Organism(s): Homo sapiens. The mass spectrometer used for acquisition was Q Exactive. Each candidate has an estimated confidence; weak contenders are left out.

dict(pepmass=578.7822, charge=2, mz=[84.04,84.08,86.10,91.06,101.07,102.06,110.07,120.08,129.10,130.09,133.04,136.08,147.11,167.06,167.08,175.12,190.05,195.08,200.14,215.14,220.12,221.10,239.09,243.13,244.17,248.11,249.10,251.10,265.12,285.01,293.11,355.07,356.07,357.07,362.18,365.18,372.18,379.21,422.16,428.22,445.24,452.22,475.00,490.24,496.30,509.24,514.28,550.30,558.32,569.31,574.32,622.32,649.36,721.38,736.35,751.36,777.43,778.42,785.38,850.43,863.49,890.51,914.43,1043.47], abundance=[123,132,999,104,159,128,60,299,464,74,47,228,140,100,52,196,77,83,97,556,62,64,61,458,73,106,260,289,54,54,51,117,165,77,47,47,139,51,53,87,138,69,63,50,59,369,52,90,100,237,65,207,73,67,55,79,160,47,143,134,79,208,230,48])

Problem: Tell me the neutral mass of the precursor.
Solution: 1155.550 Da. Working: subtract the proton mass 1.00728 from the m/z, then multiply by 2.

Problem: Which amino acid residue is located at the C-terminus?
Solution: K, lysine.

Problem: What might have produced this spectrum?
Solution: LEEESFKM[Oxidation]K
How sure: fairly confident

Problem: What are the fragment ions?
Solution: y1+ = 147.11, y4+ = 569.31, y6+ = 785.38, y7+ = 914.43, y8+ = 1043.47, b2+ = 243.13, b3+ = 372.18, y1-H2O+ = 129.10, y1-NH3+ = 130.09, y6-CH4SO+ = 721.38, y7-CH4SO+ = 850.43, a2+ = 215.14, E-H2O immonium = 84.04, K-NH3 immonium = 84.08, L/I immonium = 86.10, E immonium = 102.06, F immonium = 120.08
Likely co-fragmented peptide: LEEYLGSM[Oxidation]AK/2 at m/z 578.78, with y3+ = 365.18, y4+ = 452.22, y5+ = 509.24, y6+ = 622.32